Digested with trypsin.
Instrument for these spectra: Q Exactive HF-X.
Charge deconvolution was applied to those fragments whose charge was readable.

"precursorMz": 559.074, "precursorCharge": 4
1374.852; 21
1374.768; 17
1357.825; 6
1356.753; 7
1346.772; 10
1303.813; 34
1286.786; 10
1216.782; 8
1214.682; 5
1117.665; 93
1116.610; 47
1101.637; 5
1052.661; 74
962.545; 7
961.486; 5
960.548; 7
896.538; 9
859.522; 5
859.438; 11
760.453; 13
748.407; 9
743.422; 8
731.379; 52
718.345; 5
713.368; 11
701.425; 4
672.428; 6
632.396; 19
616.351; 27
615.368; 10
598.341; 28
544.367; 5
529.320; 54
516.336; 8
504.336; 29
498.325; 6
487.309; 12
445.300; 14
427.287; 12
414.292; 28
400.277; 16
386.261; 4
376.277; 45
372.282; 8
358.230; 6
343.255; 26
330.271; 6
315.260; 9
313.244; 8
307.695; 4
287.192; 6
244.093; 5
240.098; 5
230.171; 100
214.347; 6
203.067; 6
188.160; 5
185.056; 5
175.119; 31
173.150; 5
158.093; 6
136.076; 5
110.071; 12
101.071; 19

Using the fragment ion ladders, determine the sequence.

The precursor m/z of 559.074 at charge 4+ translates to a neutral mass of 2232.267 Da.

y ladder as read from the C-terminus, with water plus a proton (19.018) as the base:
y1 376.277: +357.259 = K(+229.16)
y2 504.336: +128.059 = Q
y3 632.396: +128.060 = Q
y4 760.453: +128.057 = Q
y5 859.522: +99.069 = V
y6 1216.782: +357.260 = K(+229.16)
y7 1303.813: +87.031 = S
y8 1374.852: +71.039 = A
Gap between the last y ion and the whole peptide (MH+): 858.42 = a gap (residues unknown)

We read the b series from the N-terminus, starting from a proton (1.007):
b1 343.255: +342.248 = L/I with the terminal +229.16
b2 414.292: +71.037 = A
b3 529.320: +115.028 = D
b4 616.351: +87.031 = S
b5 731.379: +115.028 = D
b6 859.438: +128.059 = Q
b? 1374.768: +515.330 = a gap (residues unknown)

The matched peptide reads (+229.16)-LADSDQASK(+229.16)VQQQK(+229.16) and has a calculated mass of 2232.268 Da. The steps do not tell L from I, so the letters chosen there are not shown by the ladders.

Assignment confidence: confident
Fragment ions: 230.171 (intact tag); 529.320 (b3); 731.379 (b5); 376.277 (y1); 1303.813 (y7); 504.336 (y2); 414.292 (b2); 598.341 (b4-H2O); 616.351 (b4); 343.255 (b1); 1374.852 (y8); 632.396 (y3); 101.071 (imm(Q)); 1374.768 (b9); 445.300 (SK(+229.16) internal); 760.453 (y4); 487.309 (y2-NH3); 427.287 (SK(+229.16)-H2O internal); 713.368 (b5-H2O); 859.438 (b6); 615.368 (y3-NH3); 1286.786 (y7-NH3); 1346.772 (a9); 315.260 (a1); 1216.782 (y6); 743.422 (y4-NH3); 516.336 (ASK(+229.16) internal); 1356.753 (b9-H2O); 672.428 (SK(+229.16)VQ internal); 1357.825 (y8-NH3); 498.325 (ASK(+229.16)-H2O internal); 203.067 (DS internal); 185.056 (DS-H2O internal); 859.522 (y5); 244.093 (DQ internal); 544.367 (SK(+229.16)V internal)